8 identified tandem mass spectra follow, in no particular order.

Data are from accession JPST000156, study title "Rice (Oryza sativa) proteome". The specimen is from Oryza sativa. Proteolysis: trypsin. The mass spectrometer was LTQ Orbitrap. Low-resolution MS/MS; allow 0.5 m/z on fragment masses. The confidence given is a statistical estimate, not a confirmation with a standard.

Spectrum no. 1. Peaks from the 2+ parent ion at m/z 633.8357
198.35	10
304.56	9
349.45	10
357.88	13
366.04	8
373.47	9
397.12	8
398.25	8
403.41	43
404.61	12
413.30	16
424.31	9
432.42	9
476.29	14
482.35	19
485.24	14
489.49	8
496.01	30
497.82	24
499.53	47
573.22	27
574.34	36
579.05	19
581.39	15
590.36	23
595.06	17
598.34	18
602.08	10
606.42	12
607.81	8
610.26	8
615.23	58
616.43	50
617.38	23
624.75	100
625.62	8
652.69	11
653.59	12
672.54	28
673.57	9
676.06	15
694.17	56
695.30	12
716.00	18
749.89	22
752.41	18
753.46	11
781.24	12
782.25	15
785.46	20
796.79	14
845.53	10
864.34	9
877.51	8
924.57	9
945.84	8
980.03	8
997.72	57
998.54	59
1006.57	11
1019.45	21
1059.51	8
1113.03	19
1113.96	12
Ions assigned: 403.41 (y3+ +VER), 573.22 (y5+ +GI), 672.54 (y6+ +V), 785.46 (y7+ +L), 997.72 (y9+ +PD), 499.53 (y9++), 482.35 (b5+), 694.17 (b7+ +LV), 945.84 (b10-H2O+), 624.75 (parent-H2O++), 673.57 (y6+ isotope), 695.30 (b7+ isotope)
Plausible peptides:
1) GPDPDLVGIVER (prob. 0.99)

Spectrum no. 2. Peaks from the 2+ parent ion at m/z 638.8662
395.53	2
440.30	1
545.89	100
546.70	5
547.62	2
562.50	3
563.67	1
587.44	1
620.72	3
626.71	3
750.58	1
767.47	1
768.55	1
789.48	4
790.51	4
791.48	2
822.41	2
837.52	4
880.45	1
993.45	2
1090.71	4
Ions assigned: 587.44 (y5+), 837.52 (y7+ +SY), 1090.71 (y10+ +PGV), 545.89 (y10++), 440.30 (b5+), 791.48 (b8+ +SYT)
Plausible peptides:
1) SVPGVSYTVVLR (prob. 0.99)

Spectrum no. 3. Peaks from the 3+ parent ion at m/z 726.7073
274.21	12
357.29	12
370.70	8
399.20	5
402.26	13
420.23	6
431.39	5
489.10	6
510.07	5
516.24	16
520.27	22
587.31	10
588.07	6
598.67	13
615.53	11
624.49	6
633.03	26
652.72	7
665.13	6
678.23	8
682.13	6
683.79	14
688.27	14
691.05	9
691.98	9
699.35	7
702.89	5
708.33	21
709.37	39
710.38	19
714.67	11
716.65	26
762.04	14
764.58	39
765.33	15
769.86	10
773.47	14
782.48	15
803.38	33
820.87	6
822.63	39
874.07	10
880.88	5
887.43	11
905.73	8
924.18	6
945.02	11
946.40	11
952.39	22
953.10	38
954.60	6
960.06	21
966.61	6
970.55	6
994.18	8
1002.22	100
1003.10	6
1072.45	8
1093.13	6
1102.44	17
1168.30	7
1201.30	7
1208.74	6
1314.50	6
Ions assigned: 274.21 (y2+ +VR), 402.26 (y3+ +Q), 516.24 (y4+ +N), 652.72 (y12++), 688.27 (y13++ +A), 887.43 (y17++), 520.27 (b5+), 803.38 (b8+ +IGI), 782.48 (b16++), 953.10 (b19++ +VNQ), 1002.22 (b20++ +V), 699.35 (y6-NH3+), 764.58 (y15-H2O++), 960.06 (y18-H2O++), 773.47 (y15++ or b16-H2O++)
Plausible peptides:
1) AGLYDIGIAAGLESMTVNQVR (prob. 0.99)

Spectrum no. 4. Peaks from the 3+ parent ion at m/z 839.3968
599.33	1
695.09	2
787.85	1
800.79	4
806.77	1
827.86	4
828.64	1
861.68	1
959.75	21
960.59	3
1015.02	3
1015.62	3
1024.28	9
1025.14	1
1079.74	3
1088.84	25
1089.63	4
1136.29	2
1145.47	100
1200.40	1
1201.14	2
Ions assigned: 959.75 (y16++), 1024.28 (y17++ +E), 1088.84 (y18++ +E), 1145.47 (y19++ +L), 1015.02 (y17-H2O++), 1079.74 (y18-H2O++)
Plausible peptides:
1) VQLEEPVFWSHGC[Carbamidomethyl]DIDEQSLK (prob. 0.90)

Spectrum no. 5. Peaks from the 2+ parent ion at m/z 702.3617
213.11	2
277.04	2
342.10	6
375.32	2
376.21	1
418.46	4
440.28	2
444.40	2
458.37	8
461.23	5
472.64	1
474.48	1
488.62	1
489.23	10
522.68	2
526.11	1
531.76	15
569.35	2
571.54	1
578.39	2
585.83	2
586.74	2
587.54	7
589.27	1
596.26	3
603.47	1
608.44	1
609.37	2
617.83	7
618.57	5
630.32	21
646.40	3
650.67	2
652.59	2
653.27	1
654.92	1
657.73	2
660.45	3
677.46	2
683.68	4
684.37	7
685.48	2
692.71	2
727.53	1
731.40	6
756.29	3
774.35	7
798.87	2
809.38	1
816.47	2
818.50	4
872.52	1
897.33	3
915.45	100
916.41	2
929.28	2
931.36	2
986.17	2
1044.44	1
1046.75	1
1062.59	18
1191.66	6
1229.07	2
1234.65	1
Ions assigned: 418.46 (y4+), 630.32 (y6+ +PD), 731.40 (y7+ +T), 818.50 (y8+ +S), 915.45 (y9+ +P), 458.37 (y9++), 1062.59 (y10+ +F), 531.76 (y10++), 1191.66 (y11+ +E), 596.26 (y11++), 213.11 (b2+ +VL), 342.10 (b3+ +E), 489.23 (b4+ +F), 774.35 (b7+ +PST), 897.33 (y9-H2O+), 756.29 (b7-H2O+), 461.23 (a4+), 916.41 (y9+ isotope)
Plausible peptides:
1) VLEFPSTPDSGVR (prob. 0.99)

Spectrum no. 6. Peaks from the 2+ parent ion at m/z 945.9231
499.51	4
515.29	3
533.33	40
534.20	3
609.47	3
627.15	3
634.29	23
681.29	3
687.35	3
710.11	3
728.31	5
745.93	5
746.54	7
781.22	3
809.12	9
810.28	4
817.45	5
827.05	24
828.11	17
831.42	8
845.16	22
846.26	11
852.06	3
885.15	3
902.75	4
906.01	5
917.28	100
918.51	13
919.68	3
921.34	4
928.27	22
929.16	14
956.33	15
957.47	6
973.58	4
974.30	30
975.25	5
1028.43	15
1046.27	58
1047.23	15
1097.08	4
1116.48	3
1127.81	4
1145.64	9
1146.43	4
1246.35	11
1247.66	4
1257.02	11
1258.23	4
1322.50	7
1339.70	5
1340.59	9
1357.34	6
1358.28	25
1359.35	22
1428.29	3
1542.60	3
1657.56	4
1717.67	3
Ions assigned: 533.33 (y5+), 634.29 (y6+ +T), 917.28 (y9+ +PDA), 1046.27 (y10+ +E), 1145.64 (y11+ +V), 1246.35 (y12+ +T), 831.42 (y16++), 845.16 (b9+), 974.30 (b10+ +E), 1358.28 (b14+), 1542.60 (b16+ +PS), 1657.56 (b17+ +D), 1028.43 (y10-H2O+), 1357.34 (y13-NH3+), 627.15 (b7-H2O+), 728.31 (b8-H2O+), 956.33 (b10-H2O+), 1340.59 (b14-H2O+), 534.20 (y5+ isotope), 846.26 (b9+ isotope), 957.47 (b10-H2O+ isotope), 975.25 (b10+ isotope), 1047.23 (y10+ isotope), 1359.35 (b14+ isotope)
Plausible peptides:
1) SAAASEQTVEPDATPSDSK (prob. 0.99)

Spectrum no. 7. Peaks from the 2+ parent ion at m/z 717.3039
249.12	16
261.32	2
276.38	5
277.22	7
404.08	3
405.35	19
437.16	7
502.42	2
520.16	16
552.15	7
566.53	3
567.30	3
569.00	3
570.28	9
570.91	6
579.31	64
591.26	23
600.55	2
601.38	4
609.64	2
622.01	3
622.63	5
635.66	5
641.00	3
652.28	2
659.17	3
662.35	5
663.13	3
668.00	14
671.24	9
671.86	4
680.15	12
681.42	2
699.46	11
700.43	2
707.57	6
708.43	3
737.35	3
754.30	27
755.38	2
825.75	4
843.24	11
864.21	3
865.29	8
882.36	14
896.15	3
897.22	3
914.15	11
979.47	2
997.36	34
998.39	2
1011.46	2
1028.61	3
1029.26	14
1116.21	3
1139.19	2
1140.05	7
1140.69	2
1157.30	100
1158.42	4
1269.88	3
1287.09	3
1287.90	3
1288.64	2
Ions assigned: 520.16 (y5+), 591.26 (y6+ +A), 754.30 (y7+ +Y), 882.36 (y8+ +Q), 997.36 (y9+ +D), 1157.30 (y10+ +C[Carbamidomethyl]), 579.31 (y10++), 277.22 (b2+ +YI), 437.16 (b3+ +C[Carbamidomethyl]), 552.15 (b4+ +D), 680.15 (b5+ +Q), 843.24 (b6+ +Y), 1029.26 (b8+ +AD), 737.35 (y7-NH3+), 865.29 (y8-NH3+), 570.28 (y10-H2O++), 662.35 (b5-H2O+), 249.12 (a2+), 755.38 (y7+ isotope), 998.39 (y9+ isotope), 1158.42 (y10+ isotope)
Plausible peptides:
1) YIC[Carbamidomethyl]DQYADSGNK (prob. 0.99)

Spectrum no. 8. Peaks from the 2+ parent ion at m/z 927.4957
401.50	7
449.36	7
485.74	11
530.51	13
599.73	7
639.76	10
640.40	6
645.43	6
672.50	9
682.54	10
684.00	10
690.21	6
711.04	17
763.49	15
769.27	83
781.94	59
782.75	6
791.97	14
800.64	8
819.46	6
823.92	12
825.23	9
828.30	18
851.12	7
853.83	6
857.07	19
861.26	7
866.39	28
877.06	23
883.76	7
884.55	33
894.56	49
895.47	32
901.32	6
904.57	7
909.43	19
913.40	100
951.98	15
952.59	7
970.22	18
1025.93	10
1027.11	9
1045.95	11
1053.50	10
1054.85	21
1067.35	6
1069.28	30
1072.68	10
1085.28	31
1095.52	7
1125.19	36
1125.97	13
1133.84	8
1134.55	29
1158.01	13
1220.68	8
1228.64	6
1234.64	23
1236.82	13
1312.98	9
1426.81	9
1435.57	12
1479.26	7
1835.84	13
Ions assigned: 530.51 (y4+), 672.50 (y6+ +AA), 769.27 (y7+ +P), 884.55 (y8+ +D), 1125.19 (y11+ +ALG), 791.97 (y16++), 883.76 (y18++ +IA), 913.40 (b10+), 970.22 (b11+ +G), 1085.28 (b12+ +D), 866.39 (y8-H2O+), 640.40 (b7-H2O+), 952.59 (b11-H2O+), 1067.35 (b12-H2O+), 1435.57 (b16-H2O+)
Plausible peptides:
1) SIALSDAAALGDPAAELLR (prob. 0.99)